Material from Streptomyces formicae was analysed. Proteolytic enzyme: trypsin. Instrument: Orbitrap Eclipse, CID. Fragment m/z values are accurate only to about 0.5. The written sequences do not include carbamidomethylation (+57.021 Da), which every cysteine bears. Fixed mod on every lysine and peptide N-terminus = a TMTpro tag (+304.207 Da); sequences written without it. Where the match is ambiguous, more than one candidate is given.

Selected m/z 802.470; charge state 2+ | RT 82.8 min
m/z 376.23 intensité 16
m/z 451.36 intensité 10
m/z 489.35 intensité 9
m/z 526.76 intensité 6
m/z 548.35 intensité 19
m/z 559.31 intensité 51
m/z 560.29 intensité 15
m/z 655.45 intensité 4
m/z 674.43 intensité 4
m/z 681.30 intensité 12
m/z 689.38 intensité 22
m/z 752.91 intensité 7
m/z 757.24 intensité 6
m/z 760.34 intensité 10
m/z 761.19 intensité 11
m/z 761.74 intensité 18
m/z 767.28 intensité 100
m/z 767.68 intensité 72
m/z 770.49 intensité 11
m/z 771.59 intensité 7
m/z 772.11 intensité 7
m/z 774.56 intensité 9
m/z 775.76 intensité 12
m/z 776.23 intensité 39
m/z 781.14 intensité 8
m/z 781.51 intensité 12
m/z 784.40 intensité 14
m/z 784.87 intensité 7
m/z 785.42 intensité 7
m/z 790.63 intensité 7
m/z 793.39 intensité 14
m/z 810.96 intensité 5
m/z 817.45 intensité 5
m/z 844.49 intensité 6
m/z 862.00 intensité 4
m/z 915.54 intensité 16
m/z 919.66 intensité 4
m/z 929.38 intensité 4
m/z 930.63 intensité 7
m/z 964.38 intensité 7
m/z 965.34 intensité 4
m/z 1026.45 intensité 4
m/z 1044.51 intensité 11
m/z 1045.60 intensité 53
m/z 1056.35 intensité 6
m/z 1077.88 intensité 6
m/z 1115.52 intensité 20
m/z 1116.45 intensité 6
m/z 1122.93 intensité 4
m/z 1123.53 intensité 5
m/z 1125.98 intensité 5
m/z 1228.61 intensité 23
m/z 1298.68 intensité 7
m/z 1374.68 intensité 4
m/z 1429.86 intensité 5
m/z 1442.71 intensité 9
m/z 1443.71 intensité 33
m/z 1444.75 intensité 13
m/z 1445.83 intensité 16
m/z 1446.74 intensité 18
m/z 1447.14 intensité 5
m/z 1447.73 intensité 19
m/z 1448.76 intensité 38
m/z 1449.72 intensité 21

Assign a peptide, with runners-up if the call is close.
  ALAEAGLDASLLR (99%)

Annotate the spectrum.
- 376.23: b1
- 489.35: b2
- 559.31: y5
- 674.43: y6
- 689.38: b4
- 760.34: b5
- 770.49: y7-NH3
- 793.39: precursor-H2O++
- 817.45: b6
- 844.49: y8
- 915.54: y9
- 930.63: b7
- 1026.45: y10-H2O
- 1044.51: y10
- 1045.60: b8
- 1115.52: y11
- 1228.61: y12
- 1298.68: b11-H2O
- 1429.86: b12

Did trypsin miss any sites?
None.